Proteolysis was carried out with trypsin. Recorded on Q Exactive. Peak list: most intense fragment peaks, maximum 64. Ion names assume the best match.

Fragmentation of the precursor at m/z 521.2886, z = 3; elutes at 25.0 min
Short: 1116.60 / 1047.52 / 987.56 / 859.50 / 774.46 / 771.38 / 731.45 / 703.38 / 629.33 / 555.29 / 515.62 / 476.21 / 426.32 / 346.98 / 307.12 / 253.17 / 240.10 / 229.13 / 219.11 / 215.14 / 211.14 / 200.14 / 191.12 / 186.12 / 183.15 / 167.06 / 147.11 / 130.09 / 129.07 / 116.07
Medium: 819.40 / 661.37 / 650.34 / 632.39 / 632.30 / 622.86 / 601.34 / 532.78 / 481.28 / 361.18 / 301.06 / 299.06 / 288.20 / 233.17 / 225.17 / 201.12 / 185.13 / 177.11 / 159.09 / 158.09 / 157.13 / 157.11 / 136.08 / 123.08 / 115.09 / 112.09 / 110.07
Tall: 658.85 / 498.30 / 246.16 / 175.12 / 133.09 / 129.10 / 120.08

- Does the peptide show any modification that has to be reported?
  No, nothing to report.

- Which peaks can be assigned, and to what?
  175.12: y1 +R
246.16: y2 +A
361.18: y3 +D
476.21: y4 +D
632.30: y6 +GV
532.78: y9 2+ +YLR
703.38: y12 2+ +LLD
498.30: b4
661.37: b5 +Y
774.46: b6 +L
601.34: b10 2+
658.85: b11 2+ +D
157.11: y1-H2O
158.09: y1-NH3
229.13: y2-NH3
771.38: y7-NH3
1047.52: y9-NH3
253.17: b2-NH3
481.28: b4-NH3
650.34: b11-NH3 2+
112.09: imm(R-NH3)
136.08: imm(Y)

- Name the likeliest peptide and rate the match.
  RLLDYLRGVDDAR (confident, 99%)
Probable co-eluting peptide: IAFLEQQVSELKR [z=3] - b2 185.13, y6 731.45, y7 859.50, y8 987.56, y9 1116.60